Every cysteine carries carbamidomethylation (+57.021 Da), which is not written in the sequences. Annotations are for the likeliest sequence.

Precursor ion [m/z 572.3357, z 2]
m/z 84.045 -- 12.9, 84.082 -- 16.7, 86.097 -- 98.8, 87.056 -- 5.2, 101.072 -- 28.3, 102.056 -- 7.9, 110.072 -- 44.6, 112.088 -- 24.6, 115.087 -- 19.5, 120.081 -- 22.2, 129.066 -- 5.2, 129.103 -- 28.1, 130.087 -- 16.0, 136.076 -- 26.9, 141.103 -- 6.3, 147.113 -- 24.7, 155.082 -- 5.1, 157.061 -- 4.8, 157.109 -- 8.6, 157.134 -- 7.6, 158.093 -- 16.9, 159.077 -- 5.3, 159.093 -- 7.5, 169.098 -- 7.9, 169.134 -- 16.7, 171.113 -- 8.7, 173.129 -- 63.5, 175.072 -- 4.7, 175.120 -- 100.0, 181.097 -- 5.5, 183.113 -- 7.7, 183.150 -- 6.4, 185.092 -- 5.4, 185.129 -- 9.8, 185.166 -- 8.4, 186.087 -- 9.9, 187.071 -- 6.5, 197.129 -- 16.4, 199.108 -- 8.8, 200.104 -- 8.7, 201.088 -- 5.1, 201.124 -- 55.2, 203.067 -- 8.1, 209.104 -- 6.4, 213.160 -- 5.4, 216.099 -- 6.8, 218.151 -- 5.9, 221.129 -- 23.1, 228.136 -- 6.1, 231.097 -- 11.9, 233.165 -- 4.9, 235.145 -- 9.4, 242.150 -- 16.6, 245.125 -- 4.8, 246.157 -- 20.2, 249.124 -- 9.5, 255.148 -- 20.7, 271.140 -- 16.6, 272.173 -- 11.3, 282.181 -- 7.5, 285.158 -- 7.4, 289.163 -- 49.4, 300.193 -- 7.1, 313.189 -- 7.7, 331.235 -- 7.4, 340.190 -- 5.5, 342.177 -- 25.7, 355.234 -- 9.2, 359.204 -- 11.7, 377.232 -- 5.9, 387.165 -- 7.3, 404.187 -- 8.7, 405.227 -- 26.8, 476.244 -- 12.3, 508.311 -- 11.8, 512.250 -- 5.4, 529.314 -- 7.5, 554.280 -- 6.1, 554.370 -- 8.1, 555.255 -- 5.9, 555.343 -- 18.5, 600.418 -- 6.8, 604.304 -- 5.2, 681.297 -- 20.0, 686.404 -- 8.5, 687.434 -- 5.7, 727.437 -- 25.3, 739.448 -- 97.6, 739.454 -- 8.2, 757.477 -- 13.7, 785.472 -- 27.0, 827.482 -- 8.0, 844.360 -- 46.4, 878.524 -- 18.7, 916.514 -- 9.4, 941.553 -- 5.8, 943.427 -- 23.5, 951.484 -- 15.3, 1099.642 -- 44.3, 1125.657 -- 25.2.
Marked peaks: 175.12 y1, 359.20 y3, 529.31 y5, 739.45 y7, 249.12 b2, 405.23 b3, 686.40 b6, 785.47 b7, 157.11 y1-H2O, 158.09 y1-NH3, 245.13 y2-NH3, 342.18 y3-NH3, 313.19 y6-NH3++, 878.52 y8-NH3, 221.13 a2, 377.23 a3, 757.48 a7, 282.18 internal-PLA, 86.10 immonium L/I, 112.09 immonium R-NH3, 120.08 immonium F
Sequences that fit:
1. TFRPLAVPSR (very high, 99%)
Modifications: none
Formula: C52H86N16O13
Calculated monoisotopic mass: 1142.6560 Da
Mass error: +0.7 ppm
Intensity explained: 34%
Cleavages seen: 6 of 9
Protein match: Cupin domain protein (SRIMR7_40195, A0ABY3ZIZ9)
Taxon: Streptomyces rimosus
Neutral mass: 1142.657 Da
Order not shown by the fragments: T1-F2, P4-L5, P8-S9

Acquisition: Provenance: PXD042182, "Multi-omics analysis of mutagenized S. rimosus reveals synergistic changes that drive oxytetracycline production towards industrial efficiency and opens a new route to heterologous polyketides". Species: Streptomyces rimosus subsp. rimosus. Cleavage enzyme: trypsin. For these measurements the instrument was Q Exactive HF. Processing: isotope clusters collapsed and converted to charge 1; other peaks left as measured.